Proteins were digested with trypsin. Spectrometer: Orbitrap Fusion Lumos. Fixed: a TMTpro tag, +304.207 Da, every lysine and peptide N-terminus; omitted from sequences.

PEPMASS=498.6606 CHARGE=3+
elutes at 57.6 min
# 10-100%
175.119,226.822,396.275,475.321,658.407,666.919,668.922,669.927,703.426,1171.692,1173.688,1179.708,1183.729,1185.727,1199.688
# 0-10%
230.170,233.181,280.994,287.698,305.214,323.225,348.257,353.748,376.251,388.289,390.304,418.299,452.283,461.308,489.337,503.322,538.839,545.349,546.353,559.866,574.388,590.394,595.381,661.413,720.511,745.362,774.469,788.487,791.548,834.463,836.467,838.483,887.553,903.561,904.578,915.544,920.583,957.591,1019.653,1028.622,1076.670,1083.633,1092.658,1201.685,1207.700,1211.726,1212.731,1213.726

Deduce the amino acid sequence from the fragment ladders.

In neutral form, the 3+ precursor at m/z 498.6606 has a mass of 1492.960 Da.

y series, read from the C-terminus, starting from water plus a proton (19.018):
y1 175.119: +156.101 = R
y3 720.511: +545.392 = maybe K(+304.21) + L/I; order not shown
y4 791.548: +71.037 = A
y5 920.583: +129.035 = E
y6 1019.653: +99.070 = V
Subtracting the last y ion from MH+: 474.31 = maybe A + V, or G + L/I, after taking off the terminal +304.21; order not shown

For the b series, read from the N-terminus and start from a proton (1.007):
b1 376.251: +375.244 = A with the terminal +304.21
b2 475.321: +99.070 = V
b3 574.388: +99.067 = V
b4 703.426: +129.038 = E
b5 774.469: +71.043 = A
b6 887.553: +113.084 = L/I
Going from the last b ion to the whole peptide (MH+ minus water): 588.40 = maybe K(+304.21) + R; order not shown

Between the cleavages of b 887.553 and y 175.119, by the precursor mass: 432.30 = K(+304.21)

The matching sequence is AVVEALKR, which has a calculated mass of 1492.959 Da. The steps do not tell L from I, so the letters chosen there are not shown by the ladders.

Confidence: 99%
Peak identities: 175.119: y1, 305.214: whole tag, 348.257: a1, 376.251: b1, 396.275: y4 2+, 452.283: y5-NH3 2+, 475.321: b2, 559.866: y7 2+, 574.388: b3, 590.394: y2-NH3, 703.426: b4, 720.511: y3, 774.469: b5, 791.548: y4, 887.553: b6, 903.561: y5-NH3, 920.583: y5, 1019.653: y6